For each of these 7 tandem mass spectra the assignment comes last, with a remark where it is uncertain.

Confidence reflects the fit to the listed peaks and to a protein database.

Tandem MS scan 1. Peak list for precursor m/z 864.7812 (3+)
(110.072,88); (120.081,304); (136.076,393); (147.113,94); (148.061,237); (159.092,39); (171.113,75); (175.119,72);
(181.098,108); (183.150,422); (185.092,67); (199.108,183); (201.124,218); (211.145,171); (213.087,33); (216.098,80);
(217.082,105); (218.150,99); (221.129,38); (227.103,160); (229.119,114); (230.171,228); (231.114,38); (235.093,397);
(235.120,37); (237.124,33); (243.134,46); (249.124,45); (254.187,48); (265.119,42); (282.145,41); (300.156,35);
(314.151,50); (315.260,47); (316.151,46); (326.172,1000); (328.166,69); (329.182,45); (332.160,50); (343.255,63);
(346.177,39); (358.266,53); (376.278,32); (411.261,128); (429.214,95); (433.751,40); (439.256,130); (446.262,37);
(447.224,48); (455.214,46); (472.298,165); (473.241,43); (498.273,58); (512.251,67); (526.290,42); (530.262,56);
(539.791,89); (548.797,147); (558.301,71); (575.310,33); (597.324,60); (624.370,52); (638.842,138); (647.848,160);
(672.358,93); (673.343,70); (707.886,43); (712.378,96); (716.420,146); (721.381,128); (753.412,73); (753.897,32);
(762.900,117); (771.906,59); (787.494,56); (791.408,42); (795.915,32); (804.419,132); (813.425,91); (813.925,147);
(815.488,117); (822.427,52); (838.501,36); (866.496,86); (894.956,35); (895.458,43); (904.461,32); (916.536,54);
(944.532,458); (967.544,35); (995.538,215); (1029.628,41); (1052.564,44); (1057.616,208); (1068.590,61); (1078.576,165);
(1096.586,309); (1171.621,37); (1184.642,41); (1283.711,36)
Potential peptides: {"(+229.16)-KHEELETPTFTTYIPIDISE": "probable, 90%", "K(+229.16)HEELETPTFTTYIPIDISE": "unlikely, 5%"}
Modifications: a TMT 6/10/11-plex tag on the N-terminus | Protein match: Chloride intracellular channel Clic (Clic, Q9VY78) | Position in protein: 241-260
Assigned peaks (top candidate): 110.072 is imm(H), 120.081 is imm(F), 136.076 is imm(Y), 148.061 is y1, 217.082 is y2-H2O, 230.171 is whole tag, 235.093 is y2, 282.145 is int. TPT-H2O, 300.156 is int. TPT, 316.151 is int. DIS, 326.172 is int. PID, 328.166 is int. PTF-H2O, 346.177 is int. PTF, 358.266 is b1, 433.751 is b5++, 439.256 is int. IPID, 447.224 is int. TPTF, 498.273 is b6++, 526.290 is int. PIDIS, 539.791 is b7-H2O++, 548.797 is b7++, 597.324 is b8++, 624.370 is b3, 638.842 is b9-H2O++, 647.848 is b9++, 673.343 is y6, 712.378 is b10-H2O++, 721.381 is b10++, 753.412 is b4, 762.900 is b11-H2O++, 771.906 is b11++, 813.425 is b12-H2O++, 813.925 is b12-H2O++ iso1, 822.427 is b12++, 838.501 is a5, 866.496 is b5, 894.956 is b13-H2O++, 895.458 is b13-H2O++ iso1, 967.544 is a6, 995.538 is b6, 1068.590 is a7, 1078.576 is b7-H2O, 1096.586 is b7

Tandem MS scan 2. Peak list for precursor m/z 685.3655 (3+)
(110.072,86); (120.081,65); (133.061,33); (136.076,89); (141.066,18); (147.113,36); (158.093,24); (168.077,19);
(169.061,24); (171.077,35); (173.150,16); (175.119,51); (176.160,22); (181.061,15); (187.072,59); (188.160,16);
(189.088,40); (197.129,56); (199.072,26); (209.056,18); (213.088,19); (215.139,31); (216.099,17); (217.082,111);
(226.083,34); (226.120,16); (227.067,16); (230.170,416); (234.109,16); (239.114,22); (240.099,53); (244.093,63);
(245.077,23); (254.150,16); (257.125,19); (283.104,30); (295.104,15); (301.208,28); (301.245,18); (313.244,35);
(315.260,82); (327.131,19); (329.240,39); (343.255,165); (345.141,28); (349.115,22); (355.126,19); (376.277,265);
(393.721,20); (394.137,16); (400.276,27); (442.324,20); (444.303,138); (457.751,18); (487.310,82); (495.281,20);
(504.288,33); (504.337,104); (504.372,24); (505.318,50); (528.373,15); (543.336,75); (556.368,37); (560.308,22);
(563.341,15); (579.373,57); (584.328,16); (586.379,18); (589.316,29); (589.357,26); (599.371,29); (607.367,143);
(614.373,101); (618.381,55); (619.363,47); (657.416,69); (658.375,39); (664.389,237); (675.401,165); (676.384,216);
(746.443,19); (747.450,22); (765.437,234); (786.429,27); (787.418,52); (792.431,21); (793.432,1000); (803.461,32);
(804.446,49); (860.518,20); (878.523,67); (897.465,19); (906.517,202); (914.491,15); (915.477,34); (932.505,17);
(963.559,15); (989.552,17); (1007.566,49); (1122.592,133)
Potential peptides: {"(+229.16)-ITYGEITDQQGN(+0.98)QK(+229.16)": "possible, 45%", "(+229.16)-ITYGEITDQQGNQ(+0.98)K(+229.16)": "unlikely, 25%", "(+229.16)-ITYGEITDQQ(+0.98)GNQK(+229.16)": "unlikely, 25%"}
Protein match: Single-stranded DNA-binding protein, mitochondrial (mtSSB, P54622) | Position in protein: 115-128
Assigned peaks (top candidate): 136.076 is imm(Y), 169.061 is int. GE-H2O, 187.072 is int. GE, 189.088 is int. TD-CO, 197.129 is int. IT-H2O, 199.072 is int. TD-H2O, 215.139 is int. IT, 216.099 is int. DQ-CO, 217.082 is int. TD, 230.170 is whole tag, 244.093 is int. DQ, 257.125 is int. QQ, 315.260 is a1, 327.131 is int. TDQ-H2O, 343.255 is b1, 345.141 is int. TDQ, 376.277 is y1, 444.303 is b2, 487.310 is y2-NH3, 504.337 is y2, 579.373 is a3, 589.357 is b3-H2O, 607.367 is b3, 619.363 is y3, 658.375 is y4-H2O, 664.389 is b4, 676.384 is y4, 765.437 is a5, 787.418 is y5-NH3, 793.432 is b5, 804.446 is y5, 878.523 is a6, 906.517 is b6, 915.477 is y6-NH3, 932.505 is y6, 989.552 is b7-H2O, 1007.566 is b7, 1122.592 is b8

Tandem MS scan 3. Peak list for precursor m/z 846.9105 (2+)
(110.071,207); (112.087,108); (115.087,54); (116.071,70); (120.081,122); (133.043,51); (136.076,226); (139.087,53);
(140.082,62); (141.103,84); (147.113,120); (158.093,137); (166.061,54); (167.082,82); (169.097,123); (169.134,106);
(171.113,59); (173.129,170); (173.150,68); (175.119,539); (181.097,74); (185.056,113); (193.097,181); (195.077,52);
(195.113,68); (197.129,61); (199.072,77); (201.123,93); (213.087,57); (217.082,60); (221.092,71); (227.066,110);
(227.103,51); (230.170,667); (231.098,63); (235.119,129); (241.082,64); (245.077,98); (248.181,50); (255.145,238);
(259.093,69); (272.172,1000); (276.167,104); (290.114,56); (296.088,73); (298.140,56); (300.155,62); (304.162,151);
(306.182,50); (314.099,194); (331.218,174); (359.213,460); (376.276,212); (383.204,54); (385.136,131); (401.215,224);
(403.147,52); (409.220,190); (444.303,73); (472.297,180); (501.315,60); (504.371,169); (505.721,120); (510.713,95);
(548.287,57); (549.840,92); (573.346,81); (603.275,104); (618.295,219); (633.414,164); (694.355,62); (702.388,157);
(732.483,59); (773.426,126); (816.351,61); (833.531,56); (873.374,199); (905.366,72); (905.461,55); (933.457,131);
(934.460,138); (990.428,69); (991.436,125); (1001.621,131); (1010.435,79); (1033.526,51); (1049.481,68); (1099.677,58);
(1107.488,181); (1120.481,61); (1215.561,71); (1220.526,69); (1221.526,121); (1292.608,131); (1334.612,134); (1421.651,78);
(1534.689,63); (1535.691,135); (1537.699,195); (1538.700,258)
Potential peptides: {"(+229.16)-EITEAC(+57.02)VGSDEPR isolated at M+1": "confident, 99%"}
Modifications: a TMT 6/10/11-plex tag on the N-terminus and carbamidomethylation on C6 | Protein match: Transcription initiation factor TFIID subunit 6 (Taf6, P49847) | Position in protein: 221-233
Assigned peaks: 112.087 is imm(R-NH3), 133.043 is imm(C(cam)), 158.093 is y1-NH3, 175.119 is y1, 230.170 is whole tag, 255.145 is y2-NH3, 272.172 is y2, 331.218 is a1, 359.213 is b1, 383.204 is y3-H2O, 401.215 is y3, 444.303 is a2, 472.297 is b2, 573.346 is b3, 603.275 is y5, 702.388 is b4, 773.426 is b5, 905.461 is a6, 933.457 is b6, 934.460 is b6 iso1, 990.428 is y9, 991.436 is y9 iso1, 1220.526 is y11, 1221.526 is y11 iso1

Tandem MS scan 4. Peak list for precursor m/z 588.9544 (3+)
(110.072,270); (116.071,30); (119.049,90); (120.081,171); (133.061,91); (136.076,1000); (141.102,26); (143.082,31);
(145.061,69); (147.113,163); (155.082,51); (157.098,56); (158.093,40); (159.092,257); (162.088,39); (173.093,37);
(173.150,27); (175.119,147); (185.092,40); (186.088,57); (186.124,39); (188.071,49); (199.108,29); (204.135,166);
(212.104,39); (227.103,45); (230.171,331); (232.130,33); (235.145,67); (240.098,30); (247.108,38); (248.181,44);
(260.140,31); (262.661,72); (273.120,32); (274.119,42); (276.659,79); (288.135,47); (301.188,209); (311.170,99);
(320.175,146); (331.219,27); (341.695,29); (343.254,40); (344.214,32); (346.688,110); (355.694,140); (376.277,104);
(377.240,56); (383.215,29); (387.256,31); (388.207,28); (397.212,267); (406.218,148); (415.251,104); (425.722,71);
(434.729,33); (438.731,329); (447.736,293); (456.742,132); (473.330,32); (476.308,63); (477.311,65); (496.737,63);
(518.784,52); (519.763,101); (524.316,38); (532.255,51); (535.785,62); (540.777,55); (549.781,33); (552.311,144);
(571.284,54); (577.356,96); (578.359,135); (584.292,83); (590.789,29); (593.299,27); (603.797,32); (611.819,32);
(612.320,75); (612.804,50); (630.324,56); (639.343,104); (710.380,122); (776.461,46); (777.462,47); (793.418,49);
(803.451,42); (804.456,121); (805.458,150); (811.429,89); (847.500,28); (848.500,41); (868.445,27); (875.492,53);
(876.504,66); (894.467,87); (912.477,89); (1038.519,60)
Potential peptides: {"(+229.16)-NAHSATTWSGQYVGG": "confident, 99%"}
Modifications: a TMT 6/10/11-plex tag on the N-terminus | Protein match: Streptavidin (P22629) | Position in protein: 109-123 | Cleavage: one end was not made by the enzyme
Assigned peaks: 110.072 is imm(H), 133.061 is y2, 136.076 is imm(Y), 145.061 is int. SG, 155.082 is int. AT-H2O, 157.098 is int. VG, 158.093 is int. GQ-CO, 159.092 is imm(W), 173.093 is int. AT, 186.088 is int. GQ, 230.171 is whole tag, 232.130 is y3, 260.140 is int. TW-CO, 273.120 is int. SGQ, 274.119 is int. WS, 276.659 is b3++, 288.135 is int. TW, 311.170 is b4-H2O++, 320.175 is b4++, 344.214 is b1, 346.688 is b5-H2O++, 355.694 is b5++, 387.256 is a2, 397.212 is b6-H2O++, 406.218 is b6++, 415.251 is b2, 447.736 is b7-H2O++, 456.742 is b7++, 524.316 is a3, 540.777 is b8-H2O++, 549.781 is b8++, 552.311 is b3, 584.292 is b9-H2O++, 593.299 is b9++, 612.804 is b10-H2O++, 639.343 is b4, 710.380 is b5, 793.418 is b6-H2O, 811.429 is b6, 894.467 is b7-H2O, 912.477 is b7

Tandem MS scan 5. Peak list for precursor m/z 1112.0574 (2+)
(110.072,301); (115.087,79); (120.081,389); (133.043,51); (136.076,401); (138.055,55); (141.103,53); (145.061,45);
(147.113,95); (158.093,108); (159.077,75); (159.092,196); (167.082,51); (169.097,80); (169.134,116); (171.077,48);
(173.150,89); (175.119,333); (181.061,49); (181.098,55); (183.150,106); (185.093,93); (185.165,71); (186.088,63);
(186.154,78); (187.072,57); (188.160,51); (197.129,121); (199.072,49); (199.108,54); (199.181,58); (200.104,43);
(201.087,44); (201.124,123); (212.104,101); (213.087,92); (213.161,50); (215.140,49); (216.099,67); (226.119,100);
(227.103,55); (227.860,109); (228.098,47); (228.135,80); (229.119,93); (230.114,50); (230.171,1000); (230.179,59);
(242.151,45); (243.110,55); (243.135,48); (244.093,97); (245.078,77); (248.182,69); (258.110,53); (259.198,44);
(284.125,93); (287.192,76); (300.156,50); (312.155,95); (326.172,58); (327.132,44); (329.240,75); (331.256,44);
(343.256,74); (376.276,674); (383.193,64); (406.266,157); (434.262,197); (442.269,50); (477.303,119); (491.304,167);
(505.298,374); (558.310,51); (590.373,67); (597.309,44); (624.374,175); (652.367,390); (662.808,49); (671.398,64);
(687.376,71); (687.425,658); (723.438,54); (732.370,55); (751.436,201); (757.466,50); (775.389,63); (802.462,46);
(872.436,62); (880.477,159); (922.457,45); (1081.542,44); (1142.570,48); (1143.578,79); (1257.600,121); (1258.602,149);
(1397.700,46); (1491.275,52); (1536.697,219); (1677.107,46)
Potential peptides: {"(+229.16)-GFAFVEFDDYDPVDK(+229.16) isolated at M+1": "confident, 99%"}
Modifications: a TMT 6/10/11-plex tag on the N-terminus and a TMT 6/10/11-plex tag on K15
Assigned peaks: 120.081 is imm(F), 136.076 is imm(Y), 230.171 is whole tag, 259.198 is a1, 287.192 is b1, 312.155 is int. DPV, 376.276 is y1, 406.266 is a2, 434.262 is b2, 477.303 is a3, 491.304 is y2, 505.298 is b3, 590.373 is y3, 624.374 is a4, 652.367 is b4, 687.425 is y4, 723.438 is a5, 751.436 is b5, 880.477 is b6, 1142.570 is b8, 1143.578 is b8 iso1, 1257.600 is b9, 1258.602 is b9 iso1

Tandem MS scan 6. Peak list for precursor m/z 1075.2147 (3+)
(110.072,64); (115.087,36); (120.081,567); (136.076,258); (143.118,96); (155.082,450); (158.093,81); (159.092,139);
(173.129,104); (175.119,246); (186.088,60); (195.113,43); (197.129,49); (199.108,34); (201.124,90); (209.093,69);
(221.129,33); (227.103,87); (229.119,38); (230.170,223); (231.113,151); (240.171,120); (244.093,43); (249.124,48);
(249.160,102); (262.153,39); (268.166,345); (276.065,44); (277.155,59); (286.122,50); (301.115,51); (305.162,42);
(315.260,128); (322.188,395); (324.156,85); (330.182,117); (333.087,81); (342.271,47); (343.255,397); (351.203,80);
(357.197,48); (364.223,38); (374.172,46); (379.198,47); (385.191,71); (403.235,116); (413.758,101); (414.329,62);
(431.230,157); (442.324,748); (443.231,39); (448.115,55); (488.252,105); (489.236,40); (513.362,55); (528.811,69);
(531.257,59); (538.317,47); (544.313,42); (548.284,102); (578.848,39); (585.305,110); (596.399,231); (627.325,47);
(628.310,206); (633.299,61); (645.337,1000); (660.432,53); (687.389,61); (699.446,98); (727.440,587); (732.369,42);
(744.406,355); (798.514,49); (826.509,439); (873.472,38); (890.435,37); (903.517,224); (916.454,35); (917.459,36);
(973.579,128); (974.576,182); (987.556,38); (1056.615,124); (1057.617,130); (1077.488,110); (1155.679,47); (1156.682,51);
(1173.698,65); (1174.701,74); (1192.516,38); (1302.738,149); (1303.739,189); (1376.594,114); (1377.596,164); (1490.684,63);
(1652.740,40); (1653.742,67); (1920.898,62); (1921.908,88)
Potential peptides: {"(+229.16)-IVPGMVFTVEPGIYIGQDC(+57.02)GDVPPEFR isolated at M+2": "confident, 98%"}
Modifications: a TMT 6/10/11-plex tag on the N-terminus and carbamidomethylation on C19 | Protein match: GH19483p (Dmel\CG9581, Q9W5W7) | Position in protein: 468-494
Assigned peaks: 120.081 is imm(F), 136.076 is imm(Y), 155.082 is int. PG, 158.093 is y1-NH3, 173.129 is int. TV-CO, 175.119 is y1, 186.088 is int. GQ, 195.113 is int. PP, 197.129 is int. VP, 199.108 is int. EP-CO, 201.124 is int. TV, 209.093 is int. EP-H2O, 221.129 is int. FT-CO, 227.103 is int. EP, 229.119 is int. VE, 230.170 is whole tag, 231.113 is int. FT-H2O, 244.093 is int. QD, 249.124 is int. FT, 249.160 is int. IY-CO, 268.166 is int. PGI, 276.065 is int. DC(+57.02), 277.155 is int. IY, 286.122 is int. PGM, 301.115 is int. GQD, 305.162 is y2-NH3, 315.260 is a1, 322.188 is y2, 324.156 is int. PPE, 333.087 is int. DC(+57.02)G, 343.255 is b1, 374.172 is int. PEF, 385.191 is int. VPGM, 414.329 is a2, 431.230 is int. PGIY, 442.324 is b2, 448.115 is int. DC(+57.02)GD, 531.257 is y4-NH3, 544.313 is int. PGIYI, 548.284 is y4, 596.399 is b4, 627.325 is y5-H2O, 628.310 is y5-NH3, 645.337 is y5, 699.446 is a5, 727.440 is b5, 744.406 is y6, 798.514 is a6, 826.509 is b6, 916.454 is y8, 917.459 is y8 iso1, 973.579 is b7, 974.576 is b7 iso1, 1056.615 is b8-H2O, 1057.617 is b8-H2O iso1, 1155.679 is b9-H2O, 1156.682 is b9-H2O iso1, 1173.698 is b9, 1174.701 is b9 iso1, 1302.738 is b10, 1303.739 is b10 iso1, 1376.594 is y12, 1377.596 is y12 iso1, 1652.740 is y14, 1653.742 is y14 iso1

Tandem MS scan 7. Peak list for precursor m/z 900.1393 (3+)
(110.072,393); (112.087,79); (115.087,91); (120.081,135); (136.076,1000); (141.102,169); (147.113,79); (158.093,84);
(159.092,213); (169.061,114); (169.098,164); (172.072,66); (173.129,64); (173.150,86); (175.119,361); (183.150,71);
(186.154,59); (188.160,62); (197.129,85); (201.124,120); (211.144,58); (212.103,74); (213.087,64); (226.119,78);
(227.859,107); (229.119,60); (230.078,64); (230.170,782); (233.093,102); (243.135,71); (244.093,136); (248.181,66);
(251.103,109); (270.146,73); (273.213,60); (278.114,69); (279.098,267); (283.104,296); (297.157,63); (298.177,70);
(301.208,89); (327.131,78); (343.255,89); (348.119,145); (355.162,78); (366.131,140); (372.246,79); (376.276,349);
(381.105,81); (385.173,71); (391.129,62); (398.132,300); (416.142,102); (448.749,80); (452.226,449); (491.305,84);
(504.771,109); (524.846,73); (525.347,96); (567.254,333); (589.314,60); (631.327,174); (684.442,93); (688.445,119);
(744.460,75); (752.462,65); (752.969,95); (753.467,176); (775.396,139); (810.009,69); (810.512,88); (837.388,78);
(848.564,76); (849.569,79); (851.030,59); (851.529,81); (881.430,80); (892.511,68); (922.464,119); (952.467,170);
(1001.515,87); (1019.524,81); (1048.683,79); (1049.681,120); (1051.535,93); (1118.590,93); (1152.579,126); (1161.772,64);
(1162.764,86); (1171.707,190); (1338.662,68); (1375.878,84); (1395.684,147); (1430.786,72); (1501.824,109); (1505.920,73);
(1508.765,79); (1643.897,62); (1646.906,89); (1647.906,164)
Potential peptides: {"EGNDLYNEM(+15.99)IEGGVISLK(+229.16)DK(+229.16)": "probable, 90%"}
Modifications: oxidation on M9, a TMT 6/10/11-plex tag on K18 and a TMT 6/10/11-plex tag on K20
Assigned peaks: 136.076 is imm(Y), 169.061 is b2-H2O, 230.170 is whole tag, 244.093 is int. EGG, 283.104 is b3-H2O, 376.276 is y1, 391.129 is int. NEM(+15.99), 398.132 is b4-H2O, 416.142 is b4, 491.305 is y2, 524.846 is y5++, 525.347 is y5++ iso1, 752.462 is y10++, 752.969 is y10++ iso1, 848.564 is y3, 849.569 is y3 iso1, 1048.683 is y5, 1161.772 is y6

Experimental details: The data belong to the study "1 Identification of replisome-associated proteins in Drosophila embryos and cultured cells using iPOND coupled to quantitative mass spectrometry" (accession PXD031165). The sample is from Drosophila melanogaster. Conditions of this sample: extract: iPOND streptavidin pull-down of EdU-labelled nascent chromatin; multiplexed conditions: EdU pulse and thymidine chase replicates. Proteins were cut into peptides with trypsin. Tandem mass spectra were obtained by HCD.